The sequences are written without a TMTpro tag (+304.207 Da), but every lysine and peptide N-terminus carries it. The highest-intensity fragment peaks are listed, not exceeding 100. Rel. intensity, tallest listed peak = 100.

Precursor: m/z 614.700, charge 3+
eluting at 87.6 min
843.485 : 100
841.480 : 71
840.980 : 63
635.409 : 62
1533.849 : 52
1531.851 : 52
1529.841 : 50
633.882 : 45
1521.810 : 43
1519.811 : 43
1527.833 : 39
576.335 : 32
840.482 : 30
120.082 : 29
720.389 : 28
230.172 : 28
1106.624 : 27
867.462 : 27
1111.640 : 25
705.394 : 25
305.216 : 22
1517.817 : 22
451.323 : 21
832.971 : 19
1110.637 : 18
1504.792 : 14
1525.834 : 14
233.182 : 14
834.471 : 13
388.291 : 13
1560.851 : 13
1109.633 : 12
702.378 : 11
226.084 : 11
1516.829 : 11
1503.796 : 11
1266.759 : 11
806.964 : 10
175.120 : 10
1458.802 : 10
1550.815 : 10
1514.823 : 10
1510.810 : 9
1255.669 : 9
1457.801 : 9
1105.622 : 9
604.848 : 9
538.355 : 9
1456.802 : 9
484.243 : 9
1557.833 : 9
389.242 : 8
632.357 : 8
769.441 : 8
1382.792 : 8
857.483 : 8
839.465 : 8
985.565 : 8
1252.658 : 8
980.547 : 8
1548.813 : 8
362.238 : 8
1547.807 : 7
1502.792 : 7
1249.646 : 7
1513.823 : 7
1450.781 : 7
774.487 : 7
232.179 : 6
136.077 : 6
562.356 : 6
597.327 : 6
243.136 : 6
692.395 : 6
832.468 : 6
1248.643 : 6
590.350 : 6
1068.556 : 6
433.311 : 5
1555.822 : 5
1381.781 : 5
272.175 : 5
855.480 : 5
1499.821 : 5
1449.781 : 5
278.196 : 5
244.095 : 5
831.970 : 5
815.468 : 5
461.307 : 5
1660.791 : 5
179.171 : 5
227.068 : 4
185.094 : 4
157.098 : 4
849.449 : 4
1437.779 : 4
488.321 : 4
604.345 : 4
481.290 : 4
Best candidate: GVDGSFLARPSK (99%)
Chemical formula: C70[13C]14H138N18[15N]4O23 | Calculated mass: 1841.0656 Da | Bond coverage: 9 of 11 | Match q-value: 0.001 | Protein: Tyrosine-protein phosphatase non-receptor type 11 (Ptpn11, P35235) | Residues: 24-35 | Residues whose order the peaks leave open: G4-S5, A8-R9
Annotated peaks:
F immonium: 120.082
intact tag: 305.216
b(1): 362.238
a(2): 433.311
y(1): 451.323
b(2): 461.307
y(6)++: 488.321
y(2): 538.355
b(3): 576.335
b(9)++: 604.345
y(9)++: 633.882
y(3): 635.409
a(5): 692.395
b(5)-H2O: 702.378
b(5): 720.389
y(4)-NH3: 774.487
a(6): 839.465
b(6)-H2O: 849.449
b(6): 867.462
b(7): 980.547
y(9): 1266.759
y(10): 1381.781
y(10) isotope: 1382.792

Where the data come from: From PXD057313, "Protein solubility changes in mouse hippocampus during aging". The biological source of the sample is Mus musculus. Recorded for this sample: run type: fraction series; material: hippocampus; fraction: 7. The proteins underwent trypsin digestion. Spectra were acquired by HCD fragmentation; the instrument was Orbitrap Exploris 480.